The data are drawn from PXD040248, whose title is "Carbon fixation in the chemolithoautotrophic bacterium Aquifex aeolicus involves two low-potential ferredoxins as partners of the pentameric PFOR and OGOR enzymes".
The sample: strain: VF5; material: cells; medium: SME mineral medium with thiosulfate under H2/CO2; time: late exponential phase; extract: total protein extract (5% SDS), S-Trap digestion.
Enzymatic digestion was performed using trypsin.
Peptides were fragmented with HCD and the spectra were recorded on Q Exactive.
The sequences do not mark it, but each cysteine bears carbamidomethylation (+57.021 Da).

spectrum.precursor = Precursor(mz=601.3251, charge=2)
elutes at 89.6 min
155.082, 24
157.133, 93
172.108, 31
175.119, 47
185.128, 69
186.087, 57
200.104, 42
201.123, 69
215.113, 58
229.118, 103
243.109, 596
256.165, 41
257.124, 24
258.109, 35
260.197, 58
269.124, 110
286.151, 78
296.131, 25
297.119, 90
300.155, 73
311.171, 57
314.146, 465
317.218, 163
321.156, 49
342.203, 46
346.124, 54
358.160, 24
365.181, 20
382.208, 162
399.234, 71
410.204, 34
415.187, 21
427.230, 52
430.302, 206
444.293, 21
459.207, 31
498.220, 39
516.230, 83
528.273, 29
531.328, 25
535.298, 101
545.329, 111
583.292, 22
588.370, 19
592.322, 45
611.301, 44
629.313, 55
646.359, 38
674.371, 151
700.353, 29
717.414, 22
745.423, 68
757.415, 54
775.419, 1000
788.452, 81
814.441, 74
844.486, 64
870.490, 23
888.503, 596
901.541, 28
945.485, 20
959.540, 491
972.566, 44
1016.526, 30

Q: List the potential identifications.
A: GGQAITEDLGIK (high, 99%)

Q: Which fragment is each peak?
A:
  260.197 y2
  317.218 y3
  430.302 y4
  545.329 y5
  674.371 y6
  775.419 y7
  888.503 y8
  959.540 y9
  243.109 b3
  314.146 b4
  427.230 b5
  528.273 b6
  757.415 y7-H2O
  870.490 y8-H2O
  535.298 y10-H2O²⁺
  296.131 b4-H2O
  297.119 b4-NH3
  410.204 b5-NH3
  215.113 a3
  286.151 a4
  399.234 a5
  592.322 prec-H2O²⁺
  157.133 int AI-CO
  172.108 int QA-CO
  185.128 int AI
  186.087 int GQ
  200.104 int QA
  201.123 int DL-CO
  229.118 int DL
  257.124 int GQA
  346.124 int TED
  358.160 int EDL
  459.207 int ITED

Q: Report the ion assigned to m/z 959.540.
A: m/z 959.540 is due to y9, that is, the last 9 residues (AITEDLGIK), charge 1+.

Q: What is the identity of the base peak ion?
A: m/z 775.419: y7, the last 7 residues (TEDLGIK), charge 1+.